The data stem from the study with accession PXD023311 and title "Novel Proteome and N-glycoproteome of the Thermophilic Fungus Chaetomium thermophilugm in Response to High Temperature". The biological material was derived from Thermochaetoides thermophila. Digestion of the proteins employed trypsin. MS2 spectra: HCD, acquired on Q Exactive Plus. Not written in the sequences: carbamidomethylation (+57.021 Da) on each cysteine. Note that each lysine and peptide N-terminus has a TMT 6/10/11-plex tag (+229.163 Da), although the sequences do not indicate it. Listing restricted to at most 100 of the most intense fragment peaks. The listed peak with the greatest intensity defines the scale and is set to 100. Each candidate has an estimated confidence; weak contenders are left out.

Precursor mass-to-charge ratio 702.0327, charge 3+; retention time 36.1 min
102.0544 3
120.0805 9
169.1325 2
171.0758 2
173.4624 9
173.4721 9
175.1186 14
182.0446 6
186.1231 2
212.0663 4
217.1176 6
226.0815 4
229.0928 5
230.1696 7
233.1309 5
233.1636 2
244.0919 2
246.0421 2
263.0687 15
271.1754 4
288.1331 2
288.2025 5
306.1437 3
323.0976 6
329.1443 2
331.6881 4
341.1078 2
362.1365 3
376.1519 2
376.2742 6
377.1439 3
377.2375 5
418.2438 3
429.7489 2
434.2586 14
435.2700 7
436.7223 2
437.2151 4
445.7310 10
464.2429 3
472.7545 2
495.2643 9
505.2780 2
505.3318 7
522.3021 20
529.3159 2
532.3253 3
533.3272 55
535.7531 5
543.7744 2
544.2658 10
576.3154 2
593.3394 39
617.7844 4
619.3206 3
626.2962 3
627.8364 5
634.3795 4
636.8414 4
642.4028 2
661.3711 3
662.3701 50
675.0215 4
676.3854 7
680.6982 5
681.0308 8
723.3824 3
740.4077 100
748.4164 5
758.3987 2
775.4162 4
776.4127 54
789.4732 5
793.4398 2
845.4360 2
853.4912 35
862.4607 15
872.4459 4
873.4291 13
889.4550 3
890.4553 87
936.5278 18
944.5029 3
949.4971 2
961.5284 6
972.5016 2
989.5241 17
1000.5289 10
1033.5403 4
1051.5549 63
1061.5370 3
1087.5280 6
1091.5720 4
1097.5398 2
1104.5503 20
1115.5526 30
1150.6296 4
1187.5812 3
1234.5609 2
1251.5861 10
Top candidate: FGVENNVDM[+15.9949]IFASFIR
P(correct): 90%
Not ruled out: none
Modified residues: oxidation on M9 | Elemental formula: C93[13C]4H147N22[15N]O27S | Calculated mass: 2103.0662 Da | Precursor error: +4.8 ppm | Source protein: Pyruvate kinase (CTHT_0017880, G0S2N6) | Precursor neutral mass: 2103.076 Da | Order not shown by the fragments: none
Peak labels:
175.12  y1 +R
288.20  y2 +I
435.27  y3 +F
522.30  y4 +S
593.34  y5 +A
740.41  y6 +F
853.49  y7 +I
1000.53  y8 +M[+15.9949]
1115.55  y9 +D
377.24  b1 +F
434.26  b2 +G
533.33  b3 +V
662.37  b4 +E
776.41  b5 +N
890.46  b6 +N
989.52  b7 +V
1104.55  b8 +D
1251.59  b9 +M[+15.9949]
271.18  y2-NH3
418.24  y3-NH3
505.28  y4-NH3
576.32  y5-NH3
723.38  y6-NH3
936.53  y8-CH4SO
1051.55  y9-CH4SO
1097.54  y9-H2O
1150.63  y10-CH4SO
758.40  b5-H2O
872.45  b6-H2O
873.43  b6-NH3
972.50  b7-NH3
1087.53  b8-NH3
1187.58  b9-CH4SO
1234.56  b9-NH3
505.33  a3
634.38  a4
748.42  a5
862.46  a6
961.53  a7
680.70  p-CH4SO^3
226.08  internal EN-H2O
229.09  internal NN
244.09  internal EN
263.07  internal DM[+15.9949]
288.13  internal FAS-H2O
306.14  internal FAS
329.14  internal NVD
362.14  internal VDM[+15.9949]
376.15  internal DM[+15.9949]I
102.05  immonium E
120.08  immonium F
230.17  cleaved tag
681.03  p-CH4SO^3+i